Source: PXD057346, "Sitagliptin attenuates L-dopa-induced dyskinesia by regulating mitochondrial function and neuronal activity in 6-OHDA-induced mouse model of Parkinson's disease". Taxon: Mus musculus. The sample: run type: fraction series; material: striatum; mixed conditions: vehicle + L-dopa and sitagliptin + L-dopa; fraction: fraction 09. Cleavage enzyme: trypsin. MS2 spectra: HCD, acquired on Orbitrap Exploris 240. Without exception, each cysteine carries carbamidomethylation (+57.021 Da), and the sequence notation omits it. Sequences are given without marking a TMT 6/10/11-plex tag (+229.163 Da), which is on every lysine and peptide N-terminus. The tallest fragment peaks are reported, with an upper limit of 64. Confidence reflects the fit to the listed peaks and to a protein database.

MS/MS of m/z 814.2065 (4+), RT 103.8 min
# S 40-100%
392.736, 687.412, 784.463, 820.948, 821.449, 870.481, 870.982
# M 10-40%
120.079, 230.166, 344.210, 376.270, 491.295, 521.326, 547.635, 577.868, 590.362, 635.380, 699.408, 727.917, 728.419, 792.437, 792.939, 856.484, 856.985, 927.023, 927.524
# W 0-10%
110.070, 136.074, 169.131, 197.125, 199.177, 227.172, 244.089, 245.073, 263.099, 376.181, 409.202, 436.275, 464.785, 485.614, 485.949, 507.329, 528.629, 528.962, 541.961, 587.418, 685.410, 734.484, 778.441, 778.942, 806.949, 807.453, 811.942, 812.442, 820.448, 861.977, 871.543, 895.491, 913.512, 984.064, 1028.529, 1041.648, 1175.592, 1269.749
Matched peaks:
y1 +K: 376.270
y2 +D: 491.295
y3 +V: 590.362
y4 +P: 687.412
y4++: 344.210
y5 +P: 784.463
y5++: 392.736
y6 +E: 913.512
y7 +D: 1028.529
y8 +F: 1175.592
y12++: 807.453
b1 +K: 587.418
b2 +F: 734.484
b3 +H: 871.543
b3++: 436.275
b4++ +G: 464.785
b5 +I: 1041.648
b5++: 521.326
b6++ +L: 577.868
b7 +D: 1269.749
b7++: 635.380
b8++ +Q: 699.408
b9++ +G: 727.917
b9+++: 485.614
b10++ +E: 792.437
b10+++: 528.629
b11++ +G: 820.948
b11+++: 547.635
b12++ +V: 870.481
b13++ +L: 927.023
y6-H2O: 895.491
b11-H2O++: 811.942
b11-NH3++: 812.442
b12-NH3++: 861.977
internal-PV-CO: 169.131
internal-PV: 197.125
internal-IL-CO: 199.177
internal-IL: 227.172
internal-DQ: 244.089
internal-DE: 245.073
internal-FD: 263.099
internal-IFD: 376.181
internal-PPVD: 409.202
Imm-H: 110.070
Imm-F: 120.079
whole tag: 230.166
b9+++ iso1: 485.949
b10+++ iso1: 528.962
b9++ iso1: 728.419
b10++ iso1: 792.939
b11++ iso1: 821.449
b12++ iso1: 870.982
b13++ iso1: 927.524
Plausible peptides: {"KFHGILDQGEGVLIIFDEPPVDK": "99%"}
PTMs: only the fixed ones | Precursor error: -12.2 ppm | Matched intensity: 91% | Backbone bonds with an ion: 21 of 22 | Measured neutral mass: 3252.797 Da | Residues the ladder does not order: none